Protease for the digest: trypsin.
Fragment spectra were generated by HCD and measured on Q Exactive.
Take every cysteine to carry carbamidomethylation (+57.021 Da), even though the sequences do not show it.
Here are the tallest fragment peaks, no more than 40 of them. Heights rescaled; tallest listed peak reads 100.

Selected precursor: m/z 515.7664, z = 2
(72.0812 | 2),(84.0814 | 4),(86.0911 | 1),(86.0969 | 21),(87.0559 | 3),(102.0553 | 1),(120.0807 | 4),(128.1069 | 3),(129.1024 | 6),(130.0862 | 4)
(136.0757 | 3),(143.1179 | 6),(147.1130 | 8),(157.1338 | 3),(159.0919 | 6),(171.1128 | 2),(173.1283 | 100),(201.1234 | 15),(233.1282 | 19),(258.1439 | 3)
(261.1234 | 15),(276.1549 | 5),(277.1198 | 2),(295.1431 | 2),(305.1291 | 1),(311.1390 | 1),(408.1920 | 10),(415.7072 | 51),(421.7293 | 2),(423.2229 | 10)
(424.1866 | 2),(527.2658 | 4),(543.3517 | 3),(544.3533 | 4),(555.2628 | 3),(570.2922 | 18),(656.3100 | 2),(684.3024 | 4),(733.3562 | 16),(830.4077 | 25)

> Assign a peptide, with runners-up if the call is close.
SIPYFFEK
Assignment confidence: confident, 99%
Competing matches: none

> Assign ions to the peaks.
84.0814 → immonium K-NH3
86.0969 → immonium L/I
102.0553 → immonium E
120.0807 → immonium F
129.1024 → y1-H2O
130.0862 → y1-NH3
136.0757 → immonium Y
147.1130 → y1
173.1283 → a2
201.1234 → b2
233.1282 → int PY-CO
258.1439 → y2-H2O
261.1234 → int PY
276.1549 → y2
277.1198 → int FE
295.1431 → int FF
311.1390 → int YF
408.1920 → int PYF
415.7072 → y6++
423.2229 → y3
424.1866 → int FFE
555.2628 → int PYFF
570.2922 → y4
684.3024 → int PYFFE
733.3562 → y5
830.4077 → y6

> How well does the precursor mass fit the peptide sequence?
With a calculated m/z of 515.7658, the error comes to +1.1 ppm.

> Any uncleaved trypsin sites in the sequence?
No missed cleavages.

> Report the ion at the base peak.
What appears at m/z 173.1283 is a2, namely the first 2 residues (SI), charge 1+, minus CO.

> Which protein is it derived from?
Elongation factor 1-gamma (PSYICH_LOCUS10838, A0A9P0D676), residues 298 to 305.